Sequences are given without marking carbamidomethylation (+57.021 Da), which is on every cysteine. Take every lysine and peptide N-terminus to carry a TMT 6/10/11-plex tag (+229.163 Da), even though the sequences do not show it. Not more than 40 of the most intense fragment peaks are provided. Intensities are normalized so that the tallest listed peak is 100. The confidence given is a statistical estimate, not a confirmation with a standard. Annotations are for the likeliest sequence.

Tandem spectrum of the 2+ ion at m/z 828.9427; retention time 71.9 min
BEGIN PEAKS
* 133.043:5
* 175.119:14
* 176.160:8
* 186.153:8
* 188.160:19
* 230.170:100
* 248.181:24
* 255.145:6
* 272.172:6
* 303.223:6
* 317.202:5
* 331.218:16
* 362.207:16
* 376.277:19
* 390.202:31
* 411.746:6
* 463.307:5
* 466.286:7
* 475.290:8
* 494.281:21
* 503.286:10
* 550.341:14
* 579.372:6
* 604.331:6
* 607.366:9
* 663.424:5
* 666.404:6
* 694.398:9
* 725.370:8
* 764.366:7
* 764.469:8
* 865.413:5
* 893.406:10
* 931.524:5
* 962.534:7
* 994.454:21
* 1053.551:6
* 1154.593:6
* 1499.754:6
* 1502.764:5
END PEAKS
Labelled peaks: 376.277 [y1 +K] | 463.307 [y2 +S] | 550.341 [y3 +S] | 663.424 [y4 +I] | 764.469 [y5 +T] | 1053.551 [y7 +CE] | 1154.593 [y8 +T] | 390.202 [b1 +C] | 503.286 [b2 +L] | 604.331 [b3 +T] | 764.366 [b4 +C] | 893.406 [b5 +E] | 994.454 [b6 +T] | 362.207 [a1] | 475.290 [a2] | 865.413 [a5] | 133.043 [immonium C(cam)] | 230.170 [cleaved tag]
Best candidate: CLTCETISSK
Confidence: 99%
Mods: only the fixed ones | Elemental formula: C63[13C]8H123N15[15N]2O23S2 | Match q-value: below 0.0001 | Protein: Ubiquitin carboxyl-terminal hydrolase 12 (Usp12, Q9D9M2) | Neutral mass: 1655.871 Da | Order taken from the database: none

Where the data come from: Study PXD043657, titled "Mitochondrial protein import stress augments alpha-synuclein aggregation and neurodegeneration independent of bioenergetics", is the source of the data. Biological source: Mus musculus. Sample conditions: material: spinal cord, Triton X-100 insoluble fraction; extract: 0.5% Triton X-100 insoluble fraction. Proteins were proteolysed with trypsin. The mass spectrometer was Orbitrap Fusion Lumos.